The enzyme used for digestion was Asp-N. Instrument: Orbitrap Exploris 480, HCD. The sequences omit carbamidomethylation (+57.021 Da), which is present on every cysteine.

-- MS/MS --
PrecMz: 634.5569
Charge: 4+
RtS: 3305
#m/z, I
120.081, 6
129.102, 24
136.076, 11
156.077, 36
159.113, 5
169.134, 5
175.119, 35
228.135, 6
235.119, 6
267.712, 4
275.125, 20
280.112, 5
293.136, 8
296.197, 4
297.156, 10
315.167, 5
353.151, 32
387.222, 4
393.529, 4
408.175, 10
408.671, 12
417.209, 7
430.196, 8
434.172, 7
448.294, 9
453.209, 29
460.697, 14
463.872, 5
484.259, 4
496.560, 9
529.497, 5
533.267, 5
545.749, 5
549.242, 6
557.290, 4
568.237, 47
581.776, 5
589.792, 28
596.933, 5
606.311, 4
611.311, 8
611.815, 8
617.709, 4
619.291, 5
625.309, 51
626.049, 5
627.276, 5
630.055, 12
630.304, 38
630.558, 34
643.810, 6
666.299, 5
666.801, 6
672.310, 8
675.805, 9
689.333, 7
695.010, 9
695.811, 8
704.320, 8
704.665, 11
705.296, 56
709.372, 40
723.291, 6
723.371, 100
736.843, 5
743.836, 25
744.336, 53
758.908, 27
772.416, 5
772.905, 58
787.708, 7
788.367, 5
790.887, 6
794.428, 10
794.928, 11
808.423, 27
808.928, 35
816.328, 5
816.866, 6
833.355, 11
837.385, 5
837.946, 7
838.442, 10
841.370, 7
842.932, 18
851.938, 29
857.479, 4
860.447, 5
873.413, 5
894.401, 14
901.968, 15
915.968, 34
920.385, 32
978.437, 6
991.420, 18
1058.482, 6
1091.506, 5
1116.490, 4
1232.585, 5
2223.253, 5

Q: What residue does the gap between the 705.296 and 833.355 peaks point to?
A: Observed 128.059, residue mass 128.059, matched to glutamine (Q).

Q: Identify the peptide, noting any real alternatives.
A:
1) (ac)-MYRTSRINNAPVVASQHDYDR | firm, 99%

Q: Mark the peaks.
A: y1+ 175.119, y3+ 453.209, y4+ 568.237, y5+ 705.296, y5++ 353.151, y6+ 833.355, y7+ 920.385, y7++ 460.697, y8+ 991.420, y9++ 545.749, y11++ 643.810, b9++ 589.792, b9+++ 393.529, b10++ 625.309, b10+++ 417.209, b12++ 723.371, b13++ 772.905, b14++ 808.423, b15++ 851.938, b16++ 915.968, b18+++ 695.010, b20+++ 787.708, y6-NH3+ 816.328, y6-H2O++ 408.175, y6-NH3++ 408.671, b10-NH3+ 1232.585, b15-H2O++ 842.932, p-H2O++++ 630.055, p-NH3++++ 630.304, int IN 228.135, int PVV 296.197, immonium Y 136.076, p-NH3++++ isotope 630.558, b14++ isotope 808.928

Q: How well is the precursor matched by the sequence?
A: The expected m/z is 634.5594, making the error -3.9 ppm.